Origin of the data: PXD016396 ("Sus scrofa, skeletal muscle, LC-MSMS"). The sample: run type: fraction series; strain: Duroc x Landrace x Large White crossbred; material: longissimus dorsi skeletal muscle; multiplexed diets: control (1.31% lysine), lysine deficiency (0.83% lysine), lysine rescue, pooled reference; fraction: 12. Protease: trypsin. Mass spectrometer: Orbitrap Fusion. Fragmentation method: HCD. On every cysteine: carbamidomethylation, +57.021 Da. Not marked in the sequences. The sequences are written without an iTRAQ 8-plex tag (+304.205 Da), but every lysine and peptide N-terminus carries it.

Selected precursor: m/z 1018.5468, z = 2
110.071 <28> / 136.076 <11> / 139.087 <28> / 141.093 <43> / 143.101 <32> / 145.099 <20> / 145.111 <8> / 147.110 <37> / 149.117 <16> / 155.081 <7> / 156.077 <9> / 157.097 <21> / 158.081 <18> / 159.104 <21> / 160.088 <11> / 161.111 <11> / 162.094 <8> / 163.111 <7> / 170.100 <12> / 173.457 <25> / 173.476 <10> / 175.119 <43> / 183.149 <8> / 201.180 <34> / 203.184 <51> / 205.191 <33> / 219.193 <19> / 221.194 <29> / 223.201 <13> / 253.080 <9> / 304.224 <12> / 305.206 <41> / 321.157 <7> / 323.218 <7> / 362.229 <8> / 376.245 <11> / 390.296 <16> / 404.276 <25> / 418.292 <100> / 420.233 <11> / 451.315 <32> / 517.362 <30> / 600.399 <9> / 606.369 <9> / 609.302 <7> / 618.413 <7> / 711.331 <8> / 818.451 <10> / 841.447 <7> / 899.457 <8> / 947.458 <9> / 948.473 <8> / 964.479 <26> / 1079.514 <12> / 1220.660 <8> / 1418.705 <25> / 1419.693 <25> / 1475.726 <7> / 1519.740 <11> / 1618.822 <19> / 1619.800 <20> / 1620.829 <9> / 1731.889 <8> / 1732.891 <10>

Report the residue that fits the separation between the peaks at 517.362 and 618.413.
A gap of 101.051 fits threonine (T), residue mass 101.048.

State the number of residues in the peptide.
15 residues in total.

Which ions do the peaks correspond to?
136.076 is Y immonium, 175.119 is y(1), 390.296 is a(1), 418.292 is b(1), 517.362 is b(2), 600.399 is b(3)-H2O, 609.302 is y(5), 618.413 is b(3), 711.331 is internal PLEDQQ, 947.458 is y(8)-NH3, 964.479 is y(8), 1079.514 is y(9), 1418.705 is y(12), 1519.740 is y(13), 1618.822 is y(14)

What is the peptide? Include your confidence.
* IVTPLEDQQVYVGDR [near certain, 99%]

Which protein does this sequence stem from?
Myosin-binding protein C, fast-type (MYBPC2, A0A5G2QJC1), residues 448 to 462 (not unique: other genes encoding it, 10).

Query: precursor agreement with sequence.
The mass error is -5.0 ppm, as the calculated m/z is 1018.5519.